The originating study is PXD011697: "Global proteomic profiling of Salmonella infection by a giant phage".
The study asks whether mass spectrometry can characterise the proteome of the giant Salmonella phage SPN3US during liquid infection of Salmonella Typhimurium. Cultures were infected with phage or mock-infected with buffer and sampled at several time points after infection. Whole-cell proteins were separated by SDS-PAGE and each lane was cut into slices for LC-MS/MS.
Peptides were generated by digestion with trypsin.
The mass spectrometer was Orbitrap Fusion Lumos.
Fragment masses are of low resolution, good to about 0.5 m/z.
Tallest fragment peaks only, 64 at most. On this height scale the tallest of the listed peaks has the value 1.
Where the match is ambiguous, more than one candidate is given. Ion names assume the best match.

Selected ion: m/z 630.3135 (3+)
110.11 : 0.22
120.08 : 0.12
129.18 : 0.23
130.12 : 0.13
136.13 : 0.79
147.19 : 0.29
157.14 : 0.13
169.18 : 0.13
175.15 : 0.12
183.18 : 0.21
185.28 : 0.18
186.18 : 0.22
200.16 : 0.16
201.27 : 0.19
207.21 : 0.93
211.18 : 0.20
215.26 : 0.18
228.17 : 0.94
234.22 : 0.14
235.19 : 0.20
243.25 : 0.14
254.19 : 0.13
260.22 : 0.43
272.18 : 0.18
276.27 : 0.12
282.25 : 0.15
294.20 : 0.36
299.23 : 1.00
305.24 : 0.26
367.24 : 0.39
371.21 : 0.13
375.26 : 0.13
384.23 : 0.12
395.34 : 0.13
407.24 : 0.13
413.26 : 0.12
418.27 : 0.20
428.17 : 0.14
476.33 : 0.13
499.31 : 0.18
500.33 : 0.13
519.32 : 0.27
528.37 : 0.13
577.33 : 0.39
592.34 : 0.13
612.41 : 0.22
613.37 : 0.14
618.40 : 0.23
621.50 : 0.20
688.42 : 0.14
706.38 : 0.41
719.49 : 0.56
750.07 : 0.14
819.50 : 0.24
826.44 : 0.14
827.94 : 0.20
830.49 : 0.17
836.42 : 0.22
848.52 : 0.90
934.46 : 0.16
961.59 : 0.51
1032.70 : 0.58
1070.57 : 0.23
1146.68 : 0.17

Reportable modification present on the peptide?
No, none.

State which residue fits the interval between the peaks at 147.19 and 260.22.
The gap is 113.03, which matches leucine or isoleucine (L/I), residue mass 113.08.

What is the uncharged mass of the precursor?
Neutral mass = 3 × (m/z − 1.00728) = 1887.919 Da.

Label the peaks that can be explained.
{"147.19": "y1 +K", "260.22": "y2 +L", "375.26": "y3 +D", "476.33": "y4 +T", "577.33": "y5 +T", "706.38": "y6 +E", "819.50": "y7 +L", "934.46": "y8 +D", "750.07": "y13^2+", "827.94": "y15^2+ +GV", "235.19": "b2 +AY", "528.37": "b5 +GVH", "826.44": "b8 +LGQ", "1070.57": "b10 +ED", "592.34": "b11^2+ +L", "129.18": "y1-H2O", "243.25": "y2-NH3", "688.42": "y6-H2O", "207.21": "a2", "110.11": "imm. H", "136.13": "imm. Y"}

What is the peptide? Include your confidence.
- AYGVHLGQEDLETTDLK, very strong

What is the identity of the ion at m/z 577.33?
The signal at m/z 577.33 corresponds to y5, namely the last 5 residues (TTDLK), charge 1+.

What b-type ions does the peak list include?
b2, b5, b8, b10 and b11.

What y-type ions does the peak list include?
y1, y2, y3, y4, y5, y6, y7, y8, y13 and y15.